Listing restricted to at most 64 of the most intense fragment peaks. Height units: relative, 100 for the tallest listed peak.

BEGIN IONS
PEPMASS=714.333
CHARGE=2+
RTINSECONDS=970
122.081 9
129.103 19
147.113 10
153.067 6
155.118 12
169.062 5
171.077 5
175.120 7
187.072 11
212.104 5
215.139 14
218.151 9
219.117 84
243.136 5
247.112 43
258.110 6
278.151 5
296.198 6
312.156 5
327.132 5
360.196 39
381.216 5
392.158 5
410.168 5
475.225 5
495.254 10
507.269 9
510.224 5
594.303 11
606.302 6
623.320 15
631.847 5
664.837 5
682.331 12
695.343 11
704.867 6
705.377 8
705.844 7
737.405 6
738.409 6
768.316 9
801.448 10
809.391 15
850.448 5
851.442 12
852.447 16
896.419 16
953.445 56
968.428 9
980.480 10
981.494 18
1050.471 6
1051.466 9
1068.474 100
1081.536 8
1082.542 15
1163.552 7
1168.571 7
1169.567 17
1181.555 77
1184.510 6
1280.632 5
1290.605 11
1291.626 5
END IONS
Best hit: M[+15.9949]VIDGSNTSGFQR - 0.99
Modifications: oxidation on M1 | Molecular formula: C58H94N18O22S | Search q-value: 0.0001 | Taxon: Methanococcus maripaludis | Measured neutral mass: 1426.651 Da | Stretches of unproven order: G10-Q12
Assigned peaks: 175.12 (y1), 219.12 (a2), 247.11 (b2), 296.20 (b3-CH4SO), 360.20 (b3), 475.23 (b4), 507.27 (y4), 594.30 (y5), 682.33 (precursor-CH4SO^2), 695.34 (y6), 809.39 (y7), 896.42 (y8), 953.45 (y9), 1050.47 (y10-H2O), 1068.47 (y10), 1163.55 (y11-H2O), 1181.56 (y11), 1280.63 (y12)
Probable second peptide in the scan: EGASTENIQNYAK [z=2] - 147.11 (y1), 187.07 (b2), 218.15 (y2), 258.11 (b3), 381.22 (y3), 495.25 (y4), 623.32 (y5), 850.45 (y7)

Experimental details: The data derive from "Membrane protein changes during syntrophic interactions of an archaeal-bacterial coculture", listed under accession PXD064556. Organisms in this study: Nitratidesulfovibrio vulgaris str. Hildenborough and Methanococcus maripaludis S2. Sample details: treatment: monoculture; material: whole cells; medium: CCMA medium, anaerobic, 37 °C; time: stationary phase. The sample was digested using trypsin. Mass spectrometer Orbitrap Exploris 480, fragmentation HCD.